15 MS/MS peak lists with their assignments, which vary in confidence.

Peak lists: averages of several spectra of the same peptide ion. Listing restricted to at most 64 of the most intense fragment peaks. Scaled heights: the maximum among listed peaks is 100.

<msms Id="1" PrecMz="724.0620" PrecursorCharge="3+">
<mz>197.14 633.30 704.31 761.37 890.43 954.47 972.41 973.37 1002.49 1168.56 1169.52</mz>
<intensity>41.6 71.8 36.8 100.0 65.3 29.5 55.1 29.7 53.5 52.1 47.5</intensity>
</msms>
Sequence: LKEQISDGTPVIGAGAGTGISAK
P(correct): 60%
Matched peaks: [(633.30, "y7"), (704.31, "y8"), (761.37, "y9"), (1002.49, "y12"), (972.41, "b9"), (1168.56, "b11"), (954.47, "b9-H2O"), (973.37, "b9 M+1"), (1169.52, "b11 M+1")]

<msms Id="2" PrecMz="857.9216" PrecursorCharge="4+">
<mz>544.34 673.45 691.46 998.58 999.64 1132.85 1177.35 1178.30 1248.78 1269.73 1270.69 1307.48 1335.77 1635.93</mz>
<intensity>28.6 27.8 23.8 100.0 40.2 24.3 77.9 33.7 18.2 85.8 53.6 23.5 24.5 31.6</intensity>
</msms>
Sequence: LEEATFLAGDN[Deamidated]FTIADLSHLPYADHLVSDPR
P(correct): 60%
Matched peaks: [(1269.73, "y11"), (544.34, "b5"), (691.46, "b6"), (673.45, "b6-H2O"), (1270.69, "y11 M+1")]

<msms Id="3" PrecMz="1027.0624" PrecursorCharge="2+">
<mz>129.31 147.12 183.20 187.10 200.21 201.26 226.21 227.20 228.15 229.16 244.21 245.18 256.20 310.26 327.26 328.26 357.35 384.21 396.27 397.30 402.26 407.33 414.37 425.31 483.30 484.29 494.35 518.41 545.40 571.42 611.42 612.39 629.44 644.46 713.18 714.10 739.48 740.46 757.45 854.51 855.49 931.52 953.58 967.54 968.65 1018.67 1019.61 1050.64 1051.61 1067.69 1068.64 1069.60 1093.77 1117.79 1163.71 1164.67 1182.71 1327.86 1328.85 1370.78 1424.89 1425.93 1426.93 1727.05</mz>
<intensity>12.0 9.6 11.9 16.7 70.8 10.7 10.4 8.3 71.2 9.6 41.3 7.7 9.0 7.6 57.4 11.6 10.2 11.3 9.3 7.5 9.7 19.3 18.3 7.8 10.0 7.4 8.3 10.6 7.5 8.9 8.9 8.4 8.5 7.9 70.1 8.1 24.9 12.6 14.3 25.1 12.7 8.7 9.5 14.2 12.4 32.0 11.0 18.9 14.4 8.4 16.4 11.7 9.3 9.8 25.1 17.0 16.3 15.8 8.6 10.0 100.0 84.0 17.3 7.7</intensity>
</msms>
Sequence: NIVSSQPPLVSSSADLTIPK
P(correct): 99%
Formula: C90H153N23O31
Order not shown by the fragments: N1-I2, S5-Q6, P8-L9, V10-S11, A14-D15, L16-T17
Matched peaks: [(147.12, "y1"), (244.21, "y2"), (357.35, "y3"), (571.42, "y5"), (757.45, "y7"), (931.52, "y9"), (1117.79, "y11"), (1327.86, "y13"), (1424.89, "y14"), (713.18, "y14++"), (1727.05, "y17"), (228.15, "b2"), (327.26, "b3"), (414.37, "b4"), (629.44, "b6"), (226.21, "y2-H2O"), (739.48, "y7-H2O"), (310.26, "b3-NH3"), (396.27, "b4-H2O"), (483.30, "b5-H2O"), (611.42, "b6-H2O"), (200.21, "a2"), (1328.85, "y13 M+1"), (1425.93, "y14 M+1")]

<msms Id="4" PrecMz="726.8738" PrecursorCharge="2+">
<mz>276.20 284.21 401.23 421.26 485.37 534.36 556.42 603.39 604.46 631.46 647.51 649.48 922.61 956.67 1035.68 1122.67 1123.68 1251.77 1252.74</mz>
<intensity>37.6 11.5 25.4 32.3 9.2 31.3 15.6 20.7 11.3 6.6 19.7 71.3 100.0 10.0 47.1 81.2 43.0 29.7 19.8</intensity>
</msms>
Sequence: NSESLC[Carbamidomethyl]IFLLEK
P(correct): 99%
Formula: C64H105N15O21S
Order not shown by the fragments: N1-S2, C6-I7, F8-L10, E11-K12
Matched peaks: [(276.20, "y2"), (649.48, "y5"), (922.61, "y7"), (1035.68, "y8"), (1122.67, "y9"), (1251.77, "y10"), (485.37, "y4-NH3"), (631.46, "y5-H2O"), (401.23, "b4-NH3"), (1123.68, "y9 M+1"), (1252.74, "y10 M+1")]

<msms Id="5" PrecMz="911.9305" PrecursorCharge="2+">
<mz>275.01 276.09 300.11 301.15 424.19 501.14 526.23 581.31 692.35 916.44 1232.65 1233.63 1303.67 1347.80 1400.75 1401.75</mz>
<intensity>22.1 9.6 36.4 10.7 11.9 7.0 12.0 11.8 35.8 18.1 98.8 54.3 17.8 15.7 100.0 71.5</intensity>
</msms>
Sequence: MC[Carbamidomethyl]MPAPSVEQFIDAVK
P(correct): 90%
Formula: C79H127N19O24S3
Order not shown by the fragments: M1-M3, P6-Q10, F11-K16
Matched peaks: [(692.35, "y6"), (1232.65, "y11"), (1303.67, "y12"), (1400.75, "y13"), (300.11, "y3-NH3"), (275.01, "b2-NH3"), (1233.63, "y11 M+1"), (1401.75, "y13 M+1")]

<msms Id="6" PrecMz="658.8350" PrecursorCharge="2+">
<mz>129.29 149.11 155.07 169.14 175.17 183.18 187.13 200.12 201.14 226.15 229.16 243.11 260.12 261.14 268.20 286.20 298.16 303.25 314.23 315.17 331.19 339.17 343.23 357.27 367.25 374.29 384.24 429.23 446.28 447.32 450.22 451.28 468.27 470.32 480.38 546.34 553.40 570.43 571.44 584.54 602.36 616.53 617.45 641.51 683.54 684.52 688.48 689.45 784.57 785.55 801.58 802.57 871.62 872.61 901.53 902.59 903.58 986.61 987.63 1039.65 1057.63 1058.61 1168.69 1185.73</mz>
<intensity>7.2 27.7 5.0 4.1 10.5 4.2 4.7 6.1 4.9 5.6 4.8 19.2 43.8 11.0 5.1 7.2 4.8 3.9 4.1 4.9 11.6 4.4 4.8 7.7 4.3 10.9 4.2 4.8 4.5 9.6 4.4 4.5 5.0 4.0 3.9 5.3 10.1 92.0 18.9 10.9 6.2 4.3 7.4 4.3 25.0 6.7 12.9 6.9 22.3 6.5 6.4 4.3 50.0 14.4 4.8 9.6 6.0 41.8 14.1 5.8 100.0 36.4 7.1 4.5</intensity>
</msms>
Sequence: MQADSTLPVAQR
P(correct): 99%
Formula: C54H93N17O19S
Order not shown by the fragments: P8-V9, A10-Q11
Matched peaks: [(175.17, "y1"), (374.29, "y3"), (570.43, "y5"), (683.54, "y6"), (784.57, "y7"), (871.62, "y8"), (986.61, "y9"), (1057.63, "y10"), (1185.73, "y11"), (260.12, "b2"), (331.19, "b3"), (446.28, "b4"), (286.20, "y2-NH3"), (357.27, "y3-NH3"), (553.40, "y5-NH3"), (1039.65, "y10-H2O"), (1168.69, "y11-NH3"), (584.54, "y11-H2O++"), (243.11, "b2-NH3"), (314.23, "b3-NH3"), (429.23, "b4-NH3"), (617.45, "b6-NH3"), (571.44, "y5 M+1"), (684.52, "y6 M+1"), (785.55, "y7 M+1"), (872.61, "y8 M+1"), (987.63, "y9 M+1"), (1058.61, "y10 M+1")]

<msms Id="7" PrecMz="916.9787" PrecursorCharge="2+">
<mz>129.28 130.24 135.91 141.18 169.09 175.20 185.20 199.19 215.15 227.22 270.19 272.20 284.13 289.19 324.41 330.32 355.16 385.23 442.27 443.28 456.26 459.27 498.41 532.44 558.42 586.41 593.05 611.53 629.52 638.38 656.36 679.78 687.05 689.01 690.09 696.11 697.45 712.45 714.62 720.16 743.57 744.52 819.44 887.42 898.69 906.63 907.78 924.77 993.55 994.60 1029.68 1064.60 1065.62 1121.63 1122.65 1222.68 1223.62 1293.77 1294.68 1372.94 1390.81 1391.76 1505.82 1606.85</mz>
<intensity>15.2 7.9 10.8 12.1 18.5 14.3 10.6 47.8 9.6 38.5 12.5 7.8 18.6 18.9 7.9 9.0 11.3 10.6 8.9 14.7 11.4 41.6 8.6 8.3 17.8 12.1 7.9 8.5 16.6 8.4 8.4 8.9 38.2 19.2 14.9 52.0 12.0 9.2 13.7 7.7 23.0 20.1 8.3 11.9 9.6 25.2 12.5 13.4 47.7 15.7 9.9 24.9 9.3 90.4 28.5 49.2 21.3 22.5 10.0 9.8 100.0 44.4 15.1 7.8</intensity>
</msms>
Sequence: LLTDPATGASYNAVGLGGR
P(correct): 99%
Formula: C79H129N23O27
Order not shown by the fragments: G15-L16
Matched peaks: [(175.20, "y1"), (289.19, "y3"), (459.27, "y5"), (558.42, "y6"), (629.52, "y7"), (743.57, "y8"), (906.63, "y9"), (993.55, "y10"), (1064.60, "y11"), (1121.63, "y12"), (1222.68, "y13"), (1293.77, "y14"), (1390.81, "y15"), (696.11, "y15++"), (1505.82, "y16"), (1606.85, "y17"), (227.22, "b2"), (443.28, "b4"), (712.45, "b7"), (215.15, "y2-NH3"), (272.20, "y3-NH3"), (442.27, "y5-NH3"), (687.05, "y15-H2O++"), (199.19, "a2"), (907.78, "y9 M+1"), (994.60, "y10 M+1"), (1065.62, "y11 M+1"), (1122.65, "y12 M+1"), (1223.62, "y13 M+1"), (1294.68, "y14 M+1"), (1391.76, "y15 M+1")]

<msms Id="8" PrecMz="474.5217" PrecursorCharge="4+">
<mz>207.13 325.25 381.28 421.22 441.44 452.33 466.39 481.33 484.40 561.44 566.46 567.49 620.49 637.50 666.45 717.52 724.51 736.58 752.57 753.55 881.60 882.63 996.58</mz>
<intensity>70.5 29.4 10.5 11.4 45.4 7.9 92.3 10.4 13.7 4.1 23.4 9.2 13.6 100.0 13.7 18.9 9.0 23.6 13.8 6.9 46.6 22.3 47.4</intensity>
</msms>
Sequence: LRPVQASFDFPVLHLR
P(correct): 90%
Formula: C89H139N25O21
Order not shown by the fragments: L1-V4, Q5-S7, F10-P11, V12-R16
Matched peaks: [(637.50, "y5"), (881.60, "y7"), (996.58, "y8"), (466.39, "b4"), (752.57, "b7"), (620.49, "y5-NH3"), (717.52, "y6-NH3"), (566.46, "a5"), (724.51, "a7"), (441.44, "y7++ or b8-H2O++"), (753.55, "b7 M+1"), (882.63, "y7 M+1")]

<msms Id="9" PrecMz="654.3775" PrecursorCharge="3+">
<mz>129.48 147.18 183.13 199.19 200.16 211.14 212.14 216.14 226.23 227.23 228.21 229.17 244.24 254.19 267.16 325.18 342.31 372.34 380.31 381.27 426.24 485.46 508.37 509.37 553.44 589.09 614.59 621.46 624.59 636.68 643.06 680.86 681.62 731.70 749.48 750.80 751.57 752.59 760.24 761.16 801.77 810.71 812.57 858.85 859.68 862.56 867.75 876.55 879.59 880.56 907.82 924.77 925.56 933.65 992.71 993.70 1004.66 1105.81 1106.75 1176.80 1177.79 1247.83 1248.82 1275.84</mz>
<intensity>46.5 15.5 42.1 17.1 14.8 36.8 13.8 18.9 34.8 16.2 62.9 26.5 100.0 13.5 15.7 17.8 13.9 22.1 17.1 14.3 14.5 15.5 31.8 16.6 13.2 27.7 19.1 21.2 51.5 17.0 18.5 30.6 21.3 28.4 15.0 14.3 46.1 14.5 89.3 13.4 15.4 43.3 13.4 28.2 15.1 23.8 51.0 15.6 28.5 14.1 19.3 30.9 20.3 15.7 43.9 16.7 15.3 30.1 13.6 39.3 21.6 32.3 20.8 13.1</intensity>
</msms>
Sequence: LNNTGTLAALLQHELKPK
P(correct): 99%
Formula: C87H149N25O26
Order not shown by the fragments: none
Matched peaks: [(147.18, "y1"), (244.24, "y2"), (372.34, "y3"), (485.46, "y4"), (614.59, "y5"), (751.57, "y6"), (879.59, "y7"), (992.71, "y8"), (1105.81, "y9"), (553.44, "y9++"), (1176.80, "y10"), (589.09, "y10++"), (1247.83, "y11"), (624.59, "y11++"), (680.86, "y12++"), (731.70, "y13++"), (760.24, "y14++"), (810.71, "y15++"), (867.75, "y16++"), (924.77, "y17++"), (228.21, "b2"), (342.31, "b3"), (226.23, "y2-H2O"), (862.56, "y7-NH3"), (211.14, "b2-NH3"), (325.18, "b3-NH3"), (426.24, "b4-NH3"), (752.59, "y6 M+1"), (880.56, "y7 M+1"), (993.70, "y8 M+1"), (1106.75, "y9 M+1"), (1177.79, "y10 M+1"), (1248.82, "y11 M+1")]

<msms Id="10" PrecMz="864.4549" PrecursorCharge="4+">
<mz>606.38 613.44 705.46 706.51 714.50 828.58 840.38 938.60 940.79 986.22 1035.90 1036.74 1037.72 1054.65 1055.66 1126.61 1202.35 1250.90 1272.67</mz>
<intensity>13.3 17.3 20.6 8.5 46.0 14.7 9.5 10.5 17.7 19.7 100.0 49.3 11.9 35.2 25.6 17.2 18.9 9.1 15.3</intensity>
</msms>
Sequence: PHDGQAVYSVAFLTAPERPNHINLITAGPVNR
P(correct): 90%
Formula: C154H240N46O45
Order not shown by the fragments: P1-A6, Y8-S9, V10-F12, T14-I25, A27-R32
Matched peaks: [(613.44, "y6"), (714.50, "y7"), (1035.90, "y19++"), (1250.90, "y23++"), (606.38, "b6"), (705.46, "b7"), (1272.67, "b12"), (938.60, "b9-NH3"), (940.79, "y9 or y17-H2O++"), (1054.65, "y10 or b10"), (706.51, "b7 M+1")]

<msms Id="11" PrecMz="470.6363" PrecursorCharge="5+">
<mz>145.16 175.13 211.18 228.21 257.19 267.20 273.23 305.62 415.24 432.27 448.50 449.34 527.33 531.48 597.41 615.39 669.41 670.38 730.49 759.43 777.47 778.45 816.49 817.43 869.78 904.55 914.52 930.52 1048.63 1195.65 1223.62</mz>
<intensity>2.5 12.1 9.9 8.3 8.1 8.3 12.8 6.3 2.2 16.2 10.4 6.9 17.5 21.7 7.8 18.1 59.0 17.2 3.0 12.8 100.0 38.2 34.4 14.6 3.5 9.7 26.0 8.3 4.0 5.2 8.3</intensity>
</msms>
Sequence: LVGDARPGDFLFFHYSGHGTR
P(correct): 90%
Formula: C108H153N31O29
Order not shown by the fragments: L1-R6, P7-F12, Y15-S16, G17-T20
Matched peaks: [(175.13, "y1"), (527.33, "y5"), (777.47, "y7"), (914.52, "y8"), (531.48, "y9++"), (869.78, "y15++"), (597.41, "y6-NH3"), (759.43, "y7-H2O"), (778.45, "y7 M+1")]

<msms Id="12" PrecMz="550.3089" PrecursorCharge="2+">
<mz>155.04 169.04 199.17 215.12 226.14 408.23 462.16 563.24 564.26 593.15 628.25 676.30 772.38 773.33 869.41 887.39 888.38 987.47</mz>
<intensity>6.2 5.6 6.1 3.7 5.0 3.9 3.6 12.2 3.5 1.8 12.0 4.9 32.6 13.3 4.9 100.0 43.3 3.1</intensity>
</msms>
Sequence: LVDGEGALAVR
P(correct): 60%
Matched peaks: [(772.38, "y8"), (887.39, "y9"), (869.41, "y9-H2O"), (773.33, "y8 M+1"), (888.38, "y9 M+1")]

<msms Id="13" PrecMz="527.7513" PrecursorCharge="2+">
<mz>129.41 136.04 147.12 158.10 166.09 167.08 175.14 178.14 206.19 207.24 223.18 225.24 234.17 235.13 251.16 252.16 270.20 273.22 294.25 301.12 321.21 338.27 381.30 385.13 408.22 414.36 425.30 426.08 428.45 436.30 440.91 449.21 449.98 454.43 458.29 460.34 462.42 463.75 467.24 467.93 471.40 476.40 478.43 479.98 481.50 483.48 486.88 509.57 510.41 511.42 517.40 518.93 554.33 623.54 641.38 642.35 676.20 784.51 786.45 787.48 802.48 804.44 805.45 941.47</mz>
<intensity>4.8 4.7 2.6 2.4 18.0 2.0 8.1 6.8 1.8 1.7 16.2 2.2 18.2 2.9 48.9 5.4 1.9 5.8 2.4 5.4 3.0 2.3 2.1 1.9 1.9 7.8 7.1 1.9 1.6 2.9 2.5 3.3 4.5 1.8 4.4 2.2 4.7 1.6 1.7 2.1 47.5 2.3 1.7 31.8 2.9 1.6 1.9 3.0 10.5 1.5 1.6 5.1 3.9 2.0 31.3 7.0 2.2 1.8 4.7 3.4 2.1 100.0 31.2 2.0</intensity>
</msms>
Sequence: LHYSESYR
P(correct): 99%
Formula: C47H67N13O15
Order not shown by the fragments: none
Matched peaks: [(175.14, "y1"), (338.27, "y2"), (425.30, "y3"), (554.33, "y4"), (641.38, "y5"), (804.44, "y6"), (471.40, "y7++"), (251.16, "b2"), (414.36, "b3"), (158.10, "y1-NH3"), (786.45, "y6-H2O"), (234.17, "b2-NH3"), (223.18, "a2"), (518.93, "precursor-H2O++"), (136.04, "imm(Y)"), (642.35, "y5 M+1"), (805.45, "y6 M+1")]

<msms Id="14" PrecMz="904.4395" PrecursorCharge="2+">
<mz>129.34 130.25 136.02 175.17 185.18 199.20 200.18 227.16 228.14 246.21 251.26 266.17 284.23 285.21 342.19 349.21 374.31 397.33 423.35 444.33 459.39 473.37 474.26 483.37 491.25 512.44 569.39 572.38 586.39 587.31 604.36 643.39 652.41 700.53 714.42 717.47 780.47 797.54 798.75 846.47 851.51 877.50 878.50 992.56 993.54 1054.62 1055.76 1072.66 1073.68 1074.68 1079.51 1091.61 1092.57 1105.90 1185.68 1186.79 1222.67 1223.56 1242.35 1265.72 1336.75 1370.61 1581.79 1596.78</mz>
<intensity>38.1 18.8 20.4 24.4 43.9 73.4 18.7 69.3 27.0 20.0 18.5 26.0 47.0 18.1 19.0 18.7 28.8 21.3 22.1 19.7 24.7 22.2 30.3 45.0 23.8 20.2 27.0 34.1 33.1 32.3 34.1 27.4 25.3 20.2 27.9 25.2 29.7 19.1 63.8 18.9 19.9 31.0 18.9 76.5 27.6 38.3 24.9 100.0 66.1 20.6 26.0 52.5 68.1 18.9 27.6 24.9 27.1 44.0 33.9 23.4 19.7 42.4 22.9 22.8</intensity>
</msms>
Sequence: LLSGTNMVDYAMDIHK
P(correct): 99%
Formula: C78H126N20O25S2
Order not shown by the fragments: S3-T5, H15-K16
Matched peaks: [(284.23, "y2"), (397.33, "y3"), (512.44, "y4"), (643.39, "y5"), (714.42, "y6"), (877.50, "y7"), (992.56, "y8"), (1091.61, "y9"), (1222.67, "y10"), (1336.75, "y11"), (1581.79, "y14"), (227.16, "b2"), (586.39, "b6"), (717.47, "b7"), (266.17, "y2-H2O"), (569.39, "b6-NH3"), (700.53, "b7-NH3"), (199.20, "a2"), (444.33, "a5"), (136.02, "imm(Y)"), (878.50, "y7 M+1"), (993.54, "y8 M+1")]

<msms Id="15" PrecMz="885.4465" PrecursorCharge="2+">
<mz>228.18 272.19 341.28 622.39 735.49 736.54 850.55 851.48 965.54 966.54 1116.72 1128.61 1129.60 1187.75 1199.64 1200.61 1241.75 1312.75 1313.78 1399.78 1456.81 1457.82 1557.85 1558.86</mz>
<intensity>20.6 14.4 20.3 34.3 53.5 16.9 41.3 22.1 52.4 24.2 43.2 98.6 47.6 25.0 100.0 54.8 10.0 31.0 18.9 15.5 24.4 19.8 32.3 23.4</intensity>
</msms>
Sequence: LVTGSLAYDDIWFGGR
P(correct): 99%
Formula: C82H120N20O24
Order not shown by the fragments: L1-V2, W12-R16
Matched peaks: [(622.39, "y5"), (735.49, "y6"), (850.55, "y7"), (965.54, "y8"), (1128.61, "y9"), (1199.64, "y10"), (1312.75, "y11"), (1399.78, "y12"), (1456.81, "y13"), (1557.85, "y14"), (272.19, "y3-NH3"), (736.54, "y6 M+1"), (851.48, "y7 M+1"), (966.54, "y8 M+1"), (1129.60, "y9 M+1"), (1200.61, "y10 M+1"), (1313.78, "y11 M+1"), (1457.82, "y13 M+1"), (1558.86, "y14 M+1")]

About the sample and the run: Organism of origin: Zea mays. The method of fragmentation was HCD. Expect fragment mass errors of up to 0.5 m/z.